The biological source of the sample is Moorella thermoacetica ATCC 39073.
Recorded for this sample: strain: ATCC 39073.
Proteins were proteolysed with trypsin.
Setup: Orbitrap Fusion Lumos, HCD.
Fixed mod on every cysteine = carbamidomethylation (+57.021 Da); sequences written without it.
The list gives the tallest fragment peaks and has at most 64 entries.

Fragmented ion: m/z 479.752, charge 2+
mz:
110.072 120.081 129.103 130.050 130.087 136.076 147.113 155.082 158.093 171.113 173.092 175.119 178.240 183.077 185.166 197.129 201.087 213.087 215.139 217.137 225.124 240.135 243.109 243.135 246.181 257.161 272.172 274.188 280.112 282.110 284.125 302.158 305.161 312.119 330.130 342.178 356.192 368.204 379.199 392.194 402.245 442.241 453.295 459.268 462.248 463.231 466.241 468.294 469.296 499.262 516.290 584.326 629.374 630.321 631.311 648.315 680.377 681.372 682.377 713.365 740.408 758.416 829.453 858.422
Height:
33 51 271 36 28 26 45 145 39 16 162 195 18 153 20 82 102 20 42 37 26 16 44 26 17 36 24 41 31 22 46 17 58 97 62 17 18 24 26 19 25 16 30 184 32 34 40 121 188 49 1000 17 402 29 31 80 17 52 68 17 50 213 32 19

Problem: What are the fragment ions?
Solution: 175.119 -> y(1) +R | 274.188 -> y(2) +V | 402.245 -> y(3) +Q | 459.268 -> y(4) +G | 516.290 -> y(5) +G | 629.374 -> y(6) +L | 758.416 -> y(7) +E | 829.453 -> y(8) +A | 201.087 -> b(2) +EA | 330.130 -> b(3) +E | 158.093 -> y(1)-NH3 | 257.161 -> y(2)-NH3 | 442.241 -> y(4)-NH3 | 499.262 -> y(5)-NH3 | 740.408 -> y(7)-H2O | 183.077 -> b(2)-H2O | 312.119 -> b(3)-H2O | 173.092 -> a(2) | 171.113 -> LG internal | 215.139 -> EL-CO internal | 225.124 -> EL-H2O internal | 243.109 -> GGQ internal | 243.135 -> EL internal | 342.178 -> GGQV internal | 356.192 -> LGGQ internal

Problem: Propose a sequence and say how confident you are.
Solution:
- EAELGGQVR (confidence 99%)